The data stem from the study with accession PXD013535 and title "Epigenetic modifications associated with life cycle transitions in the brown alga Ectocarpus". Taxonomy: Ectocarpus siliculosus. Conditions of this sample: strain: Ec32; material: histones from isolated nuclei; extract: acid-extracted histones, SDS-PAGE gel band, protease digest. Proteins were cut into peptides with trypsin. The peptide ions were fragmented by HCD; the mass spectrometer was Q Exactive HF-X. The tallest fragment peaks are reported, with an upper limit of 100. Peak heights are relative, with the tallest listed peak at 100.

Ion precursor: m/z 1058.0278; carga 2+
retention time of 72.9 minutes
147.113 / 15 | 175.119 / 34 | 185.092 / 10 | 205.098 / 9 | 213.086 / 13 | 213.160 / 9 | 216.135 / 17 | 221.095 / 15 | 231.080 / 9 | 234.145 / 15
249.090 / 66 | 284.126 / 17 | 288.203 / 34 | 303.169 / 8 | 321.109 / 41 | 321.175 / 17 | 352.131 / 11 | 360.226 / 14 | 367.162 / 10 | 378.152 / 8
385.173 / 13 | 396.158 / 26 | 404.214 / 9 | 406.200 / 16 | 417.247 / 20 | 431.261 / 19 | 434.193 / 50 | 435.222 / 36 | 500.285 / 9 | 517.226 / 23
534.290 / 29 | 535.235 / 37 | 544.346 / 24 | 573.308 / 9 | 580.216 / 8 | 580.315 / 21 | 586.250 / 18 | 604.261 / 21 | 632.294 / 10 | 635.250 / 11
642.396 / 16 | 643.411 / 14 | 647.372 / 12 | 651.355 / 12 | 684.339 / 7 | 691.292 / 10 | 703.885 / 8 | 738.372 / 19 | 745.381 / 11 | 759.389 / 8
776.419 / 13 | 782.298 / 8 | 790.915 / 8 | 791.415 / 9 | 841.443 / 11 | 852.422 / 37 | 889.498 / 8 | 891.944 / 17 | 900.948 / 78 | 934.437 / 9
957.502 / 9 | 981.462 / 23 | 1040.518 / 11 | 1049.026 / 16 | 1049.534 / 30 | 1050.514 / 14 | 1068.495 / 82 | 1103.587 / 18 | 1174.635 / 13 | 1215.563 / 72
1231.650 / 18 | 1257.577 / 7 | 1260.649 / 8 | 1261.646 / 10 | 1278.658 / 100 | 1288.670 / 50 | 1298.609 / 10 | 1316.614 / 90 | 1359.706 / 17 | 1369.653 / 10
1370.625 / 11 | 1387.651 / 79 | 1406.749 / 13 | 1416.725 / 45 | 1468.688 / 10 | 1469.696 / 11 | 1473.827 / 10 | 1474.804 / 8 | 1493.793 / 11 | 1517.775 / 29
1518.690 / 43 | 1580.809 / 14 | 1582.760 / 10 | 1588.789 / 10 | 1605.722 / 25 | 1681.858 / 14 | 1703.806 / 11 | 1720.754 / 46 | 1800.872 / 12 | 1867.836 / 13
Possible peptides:
  [Formyl]-EYLTSSKPEYLEIVNSSK | fairly high
Modifications: formylation on the N-terminus
Elemental formula: C94H147N21O34
Calculated monoisotopic mass: 2114.0419 Da
Matched intensity: 32%
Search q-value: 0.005
Protein: ATP synthase subunit alpha, chloroplastic (atpA, D1J797)
Residues: 461-478
Taxon: Ectocarpus siliculosus
Precursor neutral mass: 2114.041 Da
Order not shown by the fragments: E1-Y2, E9-Y10
Marked peaks: y1 147.113, y2-H2O 216.135, y2 234.145, y3-H2O 303.169, b2 321.109, y3 321.175, internal TSSK 404.214, a3 406.200, b3 434.193, y4 435.222, b4-H2O 517.226, y5 534.290, b4 535.235, b5-H2O 604.261, internal PEYLE 632.294, y6 647.372, b6-H2O 691.292, y12(2+) 703.885, internal PEYLEI 745.381, y7-NH3 759.389, y7 776.419, y14(2+) 790.915, y14(2+) iso1 791.415, y15(2+) 841.443, y8 889.498, b8 934.437, parent-H2O(2+) 1049.026, parent-NH3(2+) 1049.534, y11-H2O 1260.649, y11-NH3 1261.646, y11 1278.658, y12 1406.749, b12 1468.688, b12 iso1 1469.696, y13 1493.793, y14 1580.809, y15 1681.858